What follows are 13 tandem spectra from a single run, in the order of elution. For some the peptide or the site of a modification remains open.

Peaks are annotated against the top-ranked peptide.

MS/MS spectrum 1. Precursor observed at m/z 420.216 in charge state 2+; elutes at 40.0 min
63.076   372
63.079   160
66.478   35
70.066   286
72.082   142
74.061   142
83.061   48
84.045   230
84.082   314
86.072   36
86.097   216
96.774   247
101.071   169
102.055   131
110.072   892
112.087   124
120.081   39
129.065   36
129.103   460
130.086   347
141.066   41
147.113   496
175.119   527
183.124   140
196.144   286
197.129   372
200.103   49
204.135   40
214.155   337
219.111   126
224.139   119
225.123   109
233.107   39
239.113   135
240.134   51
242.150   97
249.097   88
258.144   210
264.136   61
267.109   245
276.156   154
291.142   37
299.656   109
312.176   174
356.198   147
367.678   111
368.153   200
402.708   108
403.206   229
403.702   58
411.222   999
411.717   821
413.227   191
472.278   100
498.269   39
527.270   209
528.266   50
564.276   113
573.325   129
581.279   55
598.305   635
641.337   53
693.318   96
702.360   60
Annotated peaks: 147.113 y1, 276.156 y2, 472.278 y4, 573.325 y5, 702.360 y6, 267.109 b2, 368.153 b3, 233.107 b4^2, 564.276 b5, 693.318 b6, 129.103 y1-H2O, 130.086 y1-NH3, 258.144 y2-H2O, 249.097 b2-H2O, 239.113 a2, 70.066 imm P, 72.082 imm V, 74.061 imm T, 84.045 imm E-H2O, 84.082 imm K-NH3, 102.055 imm E, 110.072 imm H
Candidate peptides:
#1 HETPVEK, 0.99
Intensity explained: 39% | Specificity: one end was not made by the enzyme

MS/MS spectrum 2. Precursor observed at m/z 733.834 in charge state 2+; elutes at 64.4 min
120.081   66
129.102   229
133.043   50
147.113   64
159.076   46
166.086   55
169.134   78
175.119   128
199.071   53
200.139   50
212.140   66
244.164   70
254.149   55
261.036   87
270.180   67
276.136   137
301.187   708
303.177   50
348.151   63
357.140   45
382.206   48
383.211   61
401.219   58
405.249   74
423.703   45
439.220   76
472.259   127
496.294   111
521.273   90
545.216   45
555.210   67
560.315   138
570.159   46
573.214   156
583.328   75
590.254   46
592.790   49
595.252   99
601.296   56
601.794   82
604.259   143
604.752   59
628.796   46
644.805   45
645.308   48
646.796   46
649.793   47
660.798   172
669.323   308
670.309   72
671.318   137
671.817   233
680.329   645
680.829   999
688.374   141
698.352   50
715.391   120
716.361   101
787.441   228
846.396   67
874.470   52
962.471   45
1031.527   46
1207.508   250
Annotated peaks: 276.136 b2, 472.259 b4, 846.396 b8, 423.703 b8^2, 1207.508 b11, 604.259 b11^2, 660.798 b12^2, 212.140 b2-CH4SO, 595.252 b11-H2O^2, 133.043 imm C(cam)
Candidate peptides:
#1 KM(ox)PVTTGDC(cam)SNIAG, 0.65
#2 none of these, 0.35

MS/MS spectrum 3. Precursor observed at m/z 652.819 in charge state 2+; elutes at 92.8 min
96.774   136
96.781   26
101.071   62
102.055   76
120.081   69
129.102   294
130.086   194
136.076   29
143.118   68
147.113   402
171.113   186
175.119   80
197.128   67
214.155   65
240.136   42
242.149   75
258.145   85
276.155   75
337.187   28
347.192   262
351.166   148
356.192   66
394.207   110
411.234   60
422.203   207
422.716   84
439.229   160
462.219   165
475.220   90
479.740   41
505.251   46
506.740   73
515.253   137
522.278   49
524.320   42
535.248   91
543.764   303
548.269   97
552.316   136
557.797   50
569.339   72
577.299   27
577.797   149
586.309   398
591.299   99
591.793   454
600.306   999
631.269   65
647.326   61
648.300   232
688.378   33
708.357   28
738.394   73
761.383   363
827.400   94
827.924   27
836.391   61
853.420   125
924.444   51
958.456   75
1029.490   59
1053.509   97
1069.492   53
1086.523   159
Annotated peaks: 147.113 y1, 276.155 y2, 347.192 y3, 462.219 y4, 648.300 y5, 761.383 y6, 475.220 y7^2, 171.113 b2, 242.149 b3, 356.192 b4, 958.456 b8, 1029.490 b9, 129.102 y1-H2O, 130.086 y1-NH3, 258.145 y2-H2O, 631.269 y5-NH3, 143.118 a2, 214.155 a3, 102.055 imm E
Candidate peptides:
#1 IGANM(cam)IWDAEK, 0.90
Intensity explained: 35%

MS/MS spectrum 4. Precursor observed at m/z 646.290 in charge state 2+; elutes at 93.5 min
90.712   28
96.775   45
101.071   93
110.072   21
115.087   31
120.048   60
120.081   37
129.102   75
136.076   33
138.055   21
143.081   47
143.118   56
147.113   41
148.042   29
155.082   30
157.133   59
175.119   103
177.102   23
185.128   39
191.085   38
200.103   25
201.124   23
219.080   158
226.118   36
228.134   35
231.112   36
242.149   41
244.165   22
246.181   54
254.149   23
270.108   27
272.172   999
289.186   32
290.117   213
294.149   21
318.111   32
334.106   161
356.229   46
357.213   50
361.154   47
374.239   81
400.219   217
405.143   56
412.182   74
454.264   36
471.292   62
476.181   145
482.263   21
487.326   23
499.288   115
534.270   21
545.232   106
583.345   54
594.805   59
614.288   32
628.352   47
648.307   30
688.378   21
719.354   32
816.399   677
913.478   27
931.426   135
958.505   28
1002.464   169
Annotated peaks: 175.119 y1, 272.172 y2, 534.270 y4, 648.307 y5, 719.354 y6, 816.399 y7, 931.426 y8, 1002.464 y9, 143.081 b2, 290.117 b3, 361.154 b4, 476.181 b5, 226.118 b3-CH4SO, 412.182 b5-CH4SO, 115.087 a2, 614.288 precursor-CH4SO^2, 191.085 internal-AM(ox)-CO, 219.080 internal-AM(ox), 334.106 internal-M(ox)AD, 405.143 internal-AM(ox)AD, 545.232 internal-PANFD, 120.081 imm F
Candidate peptides:
#1 AAM(ox)ADPANFDPR, 0.99
Intensity explained: 64% | Specificity: one end was not made by the enzyme

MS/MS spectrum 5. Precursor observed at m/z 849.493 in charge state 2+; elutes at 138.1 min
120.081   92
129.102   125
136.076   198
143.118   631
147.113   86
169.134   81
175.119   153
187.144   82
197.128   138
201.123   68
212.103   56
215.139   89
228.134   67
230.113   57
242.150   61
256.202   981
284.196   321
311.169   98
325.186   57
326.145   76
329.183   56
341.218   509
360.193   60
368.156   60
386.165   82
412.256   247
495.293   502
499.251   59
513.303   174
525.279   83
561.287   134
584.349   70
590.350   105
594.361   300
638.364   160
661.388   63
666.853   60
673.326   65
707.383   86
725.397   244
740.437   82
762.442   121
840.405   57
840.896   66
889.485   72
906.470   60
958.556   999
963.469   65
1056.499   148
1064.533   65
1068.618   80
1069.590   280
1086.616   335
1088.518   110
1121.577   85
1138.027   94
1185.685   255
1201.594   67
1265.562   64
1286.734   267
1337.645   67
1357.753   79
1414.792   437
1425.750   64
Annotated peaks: 147.113 y1, 590.350 y6, 661.388 y7, 762.442 y8, 958.556 y10, 1086.616 y11, 1185.685 y12, 1286.734 y13, 1414.792 y15, 284.196 b2, 341.218 b3, 412.256 b4, 513.303 b5, 740.437 b7, 129.102 y1-H2O, 1069.590 y11-NH3, 495.293 b5-H2O, 594.361 b6-H2O, 143.118 a1, 256.202 a2, 169.134 internal-PV-CO, 187.144 internal-TL-CO, 197.128 internal-PV, 201.123 internal-TV, 212.103 internal-GAT-H2O, 215.139 internal-TL, 228.134 internal-VQ, 230.113 internal-GAT, 242.150 internal-LGA, 311.169 internal-TVQ-H2O, 325.186 internal-VQP, 329.183 internal-TVQ
Candidate peptides:
#1 (cam)-LLGATVQPVTAGTATLK, 0.70
#2 none of these, 0.30

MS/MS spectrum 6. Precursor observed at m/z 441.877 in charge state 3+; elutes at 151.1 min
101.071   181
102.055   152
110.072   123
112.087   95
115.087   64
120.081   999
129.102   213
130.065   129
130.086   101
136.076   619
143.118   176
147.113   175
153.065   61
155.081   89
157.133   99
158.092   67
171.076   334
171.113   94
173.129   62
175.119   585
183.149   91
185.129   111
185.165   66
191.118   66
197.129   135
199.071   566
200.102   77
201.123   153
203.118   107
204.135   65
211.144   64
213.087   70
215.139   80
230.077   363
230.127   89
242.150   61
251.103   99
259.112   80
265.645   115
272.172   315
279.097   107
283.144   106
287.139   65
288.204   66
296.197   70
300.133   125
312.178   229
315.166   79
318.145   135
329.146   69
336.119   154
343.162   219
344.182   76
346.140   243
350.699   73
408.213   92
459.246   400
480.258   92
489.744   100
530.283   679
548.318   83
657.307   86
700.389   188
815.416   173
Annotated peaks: 175.119 y1, 312.178 y2, 459.246 y3, 230.127 y3^2, 530.283 y4, 265.645 y4^2, 700.389 y6, 350.699 y6^2, 815.416 y7, 408.213 y7^2, 489.744 y8^2, 199.071 b2, 346.140 b3, 158.092 y1-NH3, 171.076 a2, 318.145 a3, 143.118 internal-GL-CO, 157.133 internal-LA-CO, 171.113 internal-GL, 185.129 internal-LA, 242.150 internal-GLA, 251.103 internal-YD-CO, 279.097 internal-YD, 336.119 internal-YDG, 110.072 imm H, 112.087 imm R-NH3, 120.081 imm F, 136.076 imm Y
Candidate peptides:
#1 (+26)-DGFYDGLAFHR, 0.85
#2 none of these, 0.15
Intensity explained: 62%

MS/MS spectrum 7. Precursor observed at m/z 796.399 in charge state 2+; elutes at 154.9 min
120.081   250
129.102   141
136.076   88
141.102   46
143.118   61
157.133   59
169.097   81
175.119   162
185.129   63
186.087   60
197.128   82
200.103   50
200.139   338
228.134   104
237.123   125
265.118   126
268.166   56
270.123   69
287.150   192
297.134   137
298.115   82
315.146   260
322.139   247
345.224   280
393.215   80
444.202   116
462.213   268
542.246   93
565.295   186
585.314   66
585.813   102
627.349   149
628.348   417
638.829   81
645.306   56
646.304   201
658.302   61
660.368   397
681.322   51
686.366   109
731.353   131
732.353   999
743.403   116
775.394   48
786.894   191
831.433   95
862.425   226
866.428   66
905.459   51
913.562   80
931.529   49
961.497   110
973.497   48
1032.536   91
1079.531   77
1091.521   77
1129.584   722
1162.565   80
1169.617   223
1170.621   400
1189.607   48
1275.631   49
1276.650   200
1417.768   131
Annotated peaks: 175.119 y1, 660.368 y6, 775.394 y7, 862.425 y8, 961.497 y9, 1032.536 y10, 1129.584 y11, 565.295 y11^2, 1276.650 y12, 638.829 y12^2, 315.146 b2, 462.213 b3, 297.134 b2-H2O, 298.115 b2-NH3, 444.202 b3-H2O, 542.246 b4-NH3, 287.150 a2, 786.894 precursor-H2O^2, 268.166 internal-PAV, 120.081 imm F
Candidate peptides:
#1 QWFPAVSDPTVTSR picked at isotope +1, 0.99
Intensity explained: 39%

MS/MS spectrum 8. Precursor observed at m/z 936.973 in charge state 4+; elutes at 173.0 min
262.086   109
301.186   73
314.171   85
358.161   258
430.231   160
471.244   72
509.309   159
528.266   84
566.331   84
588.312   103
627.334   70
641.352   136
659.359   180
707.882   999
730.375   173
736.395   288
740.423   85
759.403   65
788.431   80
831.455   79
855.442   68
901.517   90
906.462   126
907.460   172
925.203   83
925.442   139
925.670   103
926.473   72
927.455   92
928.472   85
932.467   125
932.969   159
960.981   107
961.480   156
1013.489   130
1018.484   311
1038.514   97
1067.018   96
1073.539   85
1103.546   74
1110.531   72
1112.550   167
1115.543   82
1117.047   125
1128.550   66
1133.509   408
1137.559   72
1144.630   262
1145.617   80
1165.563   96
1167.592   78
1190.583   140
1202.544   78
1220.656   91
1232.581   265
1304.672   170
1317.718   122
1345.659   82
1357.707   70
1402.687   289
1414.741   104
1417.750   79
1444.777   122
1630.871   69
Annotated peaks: 509.309 y5, 1220.656 y12, 1317.718 y13, 659.359 y13^2, 1414.741 y14, 707.882 y14^2, 926.473 b8, 1167.592 b10, 1304.672 b11, 932.467 b16^2, 1067.018 b18^2, 1115.543 b19^2, 932.969 y18-NH3^2
Candidate peptides:
#1 DSERPEIVLQHM(ox)LIADPD(cam)PTPPPEGVSLEPPAPK, 0.15
#2 DSERPEIVLQH(cam)M(ox)LIADPDPTPPPEGVSLEPPAPK, 0.10
#3 DSERPEIVLQHM(ox)LIAD(cam)PDPTPPPEGVSLEPPAPK, 0.10
#4 none of these, 0.65

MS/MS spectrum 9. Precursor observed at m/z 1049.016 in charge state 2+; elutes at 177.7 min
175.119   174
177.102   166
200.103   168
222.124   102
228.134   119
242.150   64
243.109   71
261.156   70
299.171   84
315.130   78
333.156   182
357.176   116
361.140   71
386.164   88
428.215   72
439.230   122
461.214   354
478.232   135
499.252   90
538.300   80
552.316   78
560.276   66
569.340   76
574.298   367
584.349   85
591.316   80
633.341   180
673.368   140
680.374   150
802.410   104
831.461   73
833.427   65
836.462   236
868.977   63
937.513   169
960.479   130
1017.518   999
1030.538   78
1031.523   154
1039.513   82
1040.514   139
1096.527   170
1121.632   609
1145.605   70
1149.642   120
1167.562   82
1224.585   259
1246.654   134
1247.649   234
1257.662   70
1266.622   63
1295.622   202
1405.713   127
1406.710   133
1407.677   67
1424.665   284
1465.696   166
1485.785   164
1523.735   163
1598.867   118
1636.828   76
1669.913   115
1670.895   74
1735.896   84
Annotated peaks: 175.119 y1, 538.300 y4, 1039.513 y9, 1096.527 y10, 1167.562 y11, 1224.585 y12, 1295.622 y13, 1424.665 y14, 1523.735 y15, 1636.828 y16, 333.156 b2, 461.214 b3, 574.298 b4, 673.368 b5, 802.410 b6, 177.102 a1, 200.103 internal-AGA, 243.109 internal-GAGG, 315.130 internal-AGGE, 357.176 internal-VEAG
Candidate peptides:
#1 (cam)-FQQLVEAGAGGELSDYSLR, 0.75
#2 none of these, 0.25

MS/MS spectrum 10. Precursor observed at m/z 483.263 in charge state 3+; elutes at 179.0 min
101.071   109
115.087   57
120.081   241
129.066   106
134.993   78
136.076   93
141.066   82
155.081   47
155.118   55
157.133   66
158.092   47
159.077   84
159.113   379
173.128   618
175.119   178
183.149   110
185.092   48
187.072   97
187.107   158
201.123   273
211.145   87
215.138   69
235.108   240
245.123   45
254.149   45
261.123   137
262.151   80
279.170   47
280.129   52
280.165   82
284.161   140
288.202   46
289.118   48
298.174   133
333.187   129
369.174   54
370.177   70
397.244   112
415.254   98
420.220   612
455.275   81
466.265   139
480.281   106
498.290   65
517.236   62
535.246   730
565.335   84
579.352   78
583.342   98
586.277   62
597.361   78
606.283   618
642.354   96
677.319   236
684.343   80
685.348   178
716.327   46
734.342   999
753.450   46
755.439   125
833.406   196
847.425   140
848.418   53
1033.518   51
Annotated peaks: none
Candidate peptides: none found

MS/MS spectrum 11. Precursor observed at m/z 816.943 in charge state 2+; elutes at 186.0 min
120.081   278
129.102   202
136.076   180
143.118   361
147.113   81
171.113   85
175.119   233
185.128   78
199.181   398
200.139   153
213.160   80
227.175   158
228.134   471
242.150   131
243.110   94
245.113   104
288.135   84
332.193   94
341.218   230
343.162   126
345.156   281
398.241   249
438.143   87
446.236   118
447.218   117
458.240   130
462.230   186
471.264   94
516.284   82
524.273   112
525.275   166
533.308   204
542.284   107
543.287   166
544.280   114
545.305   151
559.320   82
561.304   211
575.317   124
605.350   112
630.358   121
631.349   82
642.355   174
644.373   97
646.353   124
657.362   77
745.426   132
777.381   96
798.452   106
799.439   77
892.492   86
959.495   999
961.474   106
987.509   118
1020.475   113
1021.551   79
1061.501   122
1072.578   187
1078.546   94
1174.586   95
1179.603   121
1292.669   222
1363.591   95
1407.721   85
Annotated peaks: 175.119 y1, 959.495 y8, 1072.578 y9, 1292.669 y11, 171.113 b1, 228.134 b2, 341.218 b3, 398.241 b4, 561.304 b5, 543.287 b5-H2O, 143.118 a1, 200.139 a2, 533.308 a5, 120.081 imm F, 136.076 imm Y
Candidate peptides:
#1 (cam)-LGLGYLPQEPSVFR, 0.80
#2 none of these, 0.20

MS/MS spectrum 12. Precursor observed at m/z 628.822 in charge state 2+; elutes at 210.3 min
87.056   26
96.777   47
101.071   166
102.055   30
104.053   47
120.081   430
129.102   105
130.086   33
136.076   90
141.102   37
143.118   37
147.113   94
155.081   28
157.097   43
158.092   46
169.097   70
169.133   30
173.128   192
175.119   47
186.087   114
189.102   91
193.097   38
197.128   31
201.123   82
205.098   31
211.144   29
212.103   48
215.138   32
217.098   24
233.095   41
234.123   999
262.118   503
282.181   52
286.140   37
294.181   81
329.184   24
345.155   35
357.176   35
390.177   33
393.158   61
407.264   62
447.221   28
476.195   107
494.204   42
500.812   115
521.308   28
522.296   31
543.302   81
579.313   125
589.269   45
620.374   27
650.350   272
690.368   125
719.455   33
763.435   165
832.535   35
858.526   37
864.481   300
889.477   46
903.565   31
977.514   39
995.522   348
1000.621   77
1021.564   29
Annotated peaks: 147.113 y1, 294.181 y2, 407.264 y3, 522.296 y4, 579.313 y5, 650.350 y6, 763.435 y7, 864.481 y8, 995.522 y9, 262.118 b2, 393.158 b3, 494.204 b4, 129.102 y1-H2O, 130.086 y1-NH3, 977.514 y9-H2O, 476.195 b4-H2O, 87.056 a1, 234.123 a2, 197.128 internal-TI-H2O, 205.098 internal-MT-CO, 215.138 internal-TI, 233.095 internal-MT, 286.140 internal-GDL, 357.176 internal-IAGD, 104.053 imm M, 120.081 imm F
Candidate peptides:
#1 (cam)-GFMTIAGDLFK, 0.70
#2 none of these, 0.30

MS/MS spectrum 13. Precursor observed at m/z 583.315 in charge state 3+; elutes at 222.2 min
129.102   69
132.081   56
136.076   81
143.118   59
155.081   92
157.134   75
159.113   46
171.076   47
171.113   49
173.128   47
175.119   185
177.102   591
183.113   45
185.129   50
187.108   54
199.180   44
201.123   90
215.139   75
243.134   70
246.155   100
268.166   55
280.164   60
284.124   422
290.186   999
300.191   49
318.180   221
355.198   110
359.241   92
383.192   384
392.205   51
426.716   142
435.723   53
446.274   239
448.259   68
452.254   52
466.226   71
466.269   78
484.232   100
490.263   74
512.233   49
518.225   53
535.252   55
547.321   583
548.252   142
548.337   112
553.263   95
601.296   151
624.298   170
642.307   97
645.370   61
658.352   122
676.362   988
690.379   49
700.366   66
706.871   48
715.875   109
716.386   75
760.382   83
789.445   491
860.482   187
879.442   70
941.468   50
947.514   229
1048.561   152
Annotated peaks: 175.119 y1, 246.155 y2, 359.241 y3, 446.274 y4, 547.321 y5, 676.362 y6, 789.445 y7, 860.482 y8, 947.514 y9, 1048.561 y10, 715.875 y14^2, 318.180 b2, 601.296 b5, 700.366 b6, 658.352 y6-H2O, 706.871 y14-H2O^2, 941.468 b9-H2O, 177.102 a1, 290.186 a2, 155.081 internal-PG, 157.134 internal-AI-CO, 173.128 internal-VT-CO, 183.113 internal-VT-H2O, 185.129 internal-AI, 201.123 internal-VT, 215.139 internal-IE-CO, 243.134 internal-IE, 268.166 internal-LPG, 284.124 internal-PGE, 383.192 internal-PGEV
Candidate peptides:
#1 (cam)-FLPGEVTSAIETSLAR, 0.65
#2 none of these, 0.35

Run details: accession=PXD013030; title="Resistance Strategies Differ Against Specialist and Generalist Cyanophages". Experimental condition: organism: Synechococcus; treatment: cyanophage infection. Proteolysis was carried out with trypsin. Mass spectrometer Q Exactive, fragmentation HCD.